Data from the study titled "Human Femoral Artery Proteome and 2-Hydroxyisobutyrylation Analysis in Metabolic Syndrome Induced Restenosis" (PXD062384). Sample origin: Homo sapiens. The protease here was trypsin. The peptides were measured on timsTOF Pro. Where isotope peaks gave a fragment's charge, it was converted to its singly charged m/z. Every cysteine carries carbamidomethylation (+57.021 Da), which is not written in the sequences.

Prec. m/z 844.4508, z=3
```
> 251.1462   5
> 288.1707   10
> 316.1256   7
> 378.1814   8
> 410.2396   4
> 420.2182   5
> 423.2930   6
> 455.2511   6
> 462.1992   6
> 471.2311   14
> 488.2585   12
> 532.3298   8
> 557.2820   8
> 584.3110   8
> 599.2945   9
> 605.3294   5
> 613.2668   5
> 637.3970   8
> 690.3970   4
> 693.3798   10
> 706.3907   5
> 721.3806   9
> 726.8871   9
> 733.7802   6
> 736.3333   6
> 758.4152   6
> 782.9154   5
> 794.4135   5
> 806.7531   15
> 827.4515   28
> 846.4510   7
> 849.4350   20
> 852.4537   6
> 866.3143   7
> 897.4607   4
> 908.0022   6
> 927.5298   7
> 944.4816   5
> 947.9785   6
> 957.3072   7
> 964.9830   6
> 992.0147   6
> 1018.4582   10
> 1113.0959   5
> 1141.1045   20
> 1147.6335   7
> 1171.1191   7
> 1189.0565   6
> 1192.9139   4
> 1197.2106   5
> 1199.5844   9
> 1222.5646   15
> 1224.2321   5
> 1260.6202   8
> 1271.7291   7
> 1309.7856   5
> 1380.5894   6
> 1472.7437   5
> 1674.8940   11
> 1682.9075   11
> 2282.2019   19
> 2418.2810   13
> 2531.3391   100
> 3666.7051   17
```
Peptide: IHGYLHQPLLVSCSVHSALPFR
Confidence: 99%
Modifications: only the fixed ones
Chemical formula: C116H179N33O29S
Share of listed intensity explained: 50%
Backbone bonds with an ion: 12 of 21
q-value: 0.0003
From protein: Hemicentin-2 (HMCN2, Q8NDA2)
Position in protein: 436-457
Protein's organism: Homo sapiens
Neutral mass: 2530.331 Da
Interpreted peaks: y(4) (532.3298); y(6) (690.3970); y(7) (827.4515); y(11) (1260.6202); y(13) (1472.7437); y(15) (1682.9075); y(20)²⁺ (1141.1045); y(21) (2418.2810); y(21)³⁺ (806.7531); b(2) (251.1462); b(4) (471.2311); b(5) (584.3110); b(6) (721.3806); b(7) (849.4350); b(11) (1271.7291); b(17)²⁺ (964.9830); y(8)-NH3²⁺ (455.2511); y(16)-NH3²⁺ (897.4607); b(14)-H2O²⁺ (794.4135); b(18)-NH3²⁺ (992.0147); a(6) (693.3798); prec (2531.3391)